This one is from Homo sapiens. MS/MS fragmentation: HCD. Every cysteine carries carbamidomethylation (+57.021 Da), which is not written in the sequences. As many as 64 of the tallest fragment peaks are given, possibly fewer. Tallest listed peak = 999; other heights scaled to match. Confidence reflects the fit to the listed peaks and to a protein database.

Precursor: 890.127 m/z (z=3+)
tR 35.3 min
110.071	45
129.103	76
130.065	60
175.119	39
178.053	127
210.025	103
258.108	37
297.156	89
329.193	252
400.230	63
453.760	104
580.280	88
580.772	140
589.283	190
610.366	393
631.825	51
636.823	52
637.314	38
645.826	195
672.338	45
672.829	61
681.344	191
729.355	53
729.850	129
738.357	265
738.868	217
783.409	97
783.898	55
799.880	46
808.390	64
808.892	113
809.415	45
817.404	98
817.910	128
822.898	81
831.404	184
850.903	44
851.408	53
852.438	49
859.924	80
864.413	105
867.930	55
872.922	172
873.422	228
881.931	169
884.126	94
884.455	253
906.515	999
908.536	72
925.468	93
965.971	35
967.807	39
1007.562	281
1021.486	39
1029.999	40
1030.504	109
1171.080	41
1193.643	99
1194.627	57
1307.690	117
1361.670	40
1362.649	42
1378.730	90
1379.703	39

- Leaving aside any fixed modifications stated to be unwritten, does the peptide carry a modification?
  No, there is none to report.

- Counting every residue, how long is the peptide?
  Residues: 24.

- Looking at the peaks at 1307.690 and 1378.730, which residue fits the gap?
  For a gap of 71.040, the match is alanine (A), with residue mass 71.037.

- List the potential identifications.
  QEVSRPIDHDLANWTPAQPLAPGR
Confidence in the match: secure, 99%

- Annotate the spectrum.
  {"y9": 906.515, "y6": 610.366, "y10": 1007.562, "b13++": 738.357, "precursor-NH3+++": 884.455, "y3": 329.193, "b15-NH3++": 873.422, "b11++": 645.826, "b12++": 681.344, "b10++": 589.283, "b14++": 831.404, "b15-H2O++": 872.922, "b15++": 881.931, "b10-NH3++": 580.772, "b13-NH3++": 729.850, "y12": 1307.690, "y9++": 453.760, "y11": 1193.643, "precursor-H2O+++": 884.126, "b8": 925.468, "y13": 1378.730, "int PAQ": 297.156, "b10-H2O++": 580.280, "b14-NH3++": 822.898, "y4": 400.230, "b12-NH3++": 672.829, "b13-H2O++": 729.355, "b11-H2O++": 636.823, "b12-H2O++": 672.338, "immonium H": 110.071, "b18++": 1029.999, "b12": 1361.670, "y1": 175.119, "b18-NH3++": 1021.486, "b11-NH3++": 637.314, "b2": 258.108, "b17++": 965.971}

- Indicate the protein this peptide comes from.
  Breast cancer anti-estrogen resistance protein 1 (BCAR1, P56945), residues 709 to 732.